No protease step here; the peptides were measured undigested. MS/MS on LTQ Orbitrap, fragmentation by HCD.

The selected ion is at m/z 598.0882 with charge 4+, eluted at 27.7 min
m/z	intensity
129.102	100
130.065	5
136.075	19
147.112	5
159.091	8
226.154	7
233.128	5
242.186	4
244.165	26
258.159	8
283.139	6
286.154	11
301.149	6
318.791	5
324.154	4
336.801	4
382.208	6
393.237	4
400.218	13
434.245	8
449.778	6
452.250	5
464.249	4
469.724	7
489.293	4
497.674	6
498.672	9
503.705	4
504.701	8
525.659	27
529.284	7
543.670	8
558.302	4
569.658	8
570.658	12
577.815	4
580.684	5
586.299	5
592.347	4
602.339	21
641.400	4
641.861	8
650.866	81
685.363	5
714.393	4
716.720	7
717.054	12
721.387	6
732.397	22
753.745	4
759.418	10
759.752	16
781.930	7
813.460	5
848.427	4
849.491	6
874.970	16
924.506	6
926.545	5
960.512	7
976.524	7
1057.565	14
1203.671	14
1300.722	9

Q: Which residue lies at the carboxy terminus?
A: Lysine, written K.

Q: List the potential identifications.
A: IKGDKVWVYPPEKKEKGYPK
Reliability: 0.99
Other contenders: nothing close

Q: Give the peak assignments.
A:
129.102: y1-H2O
136.075: Imm-Y
147.112: y1
159.091: Imm-W
226.154: y2-H2O
242.186: b2
244.165: y2
258.159: internal VW-CO
286.154: internal VW
301.149: internal KGD
324.154: internal PPE
400.218: internal GDKV
434.245: y11^3
452.250: internal PPEK
464.249: y4
489.293: y8^2
592.347: y5
602.339: y10^2
641.400: b6
641.861: y11-H2O^2
650.866: y11^2
716.720: y18^3
717.054: y18^3 iso1
721.387: y6
732.397: y12^2
759.418: y19^3
759.752: y19^3 iso1
781.930: y13^2
874.970: y14^2
924.506: y15^2
926.545: b8
1203.671: y10
1300.722: y11

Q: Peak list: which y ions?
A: y1, y2, y4, y5, y6, y8, y10, y11, y12, y13, y14, y15, y18 and y19.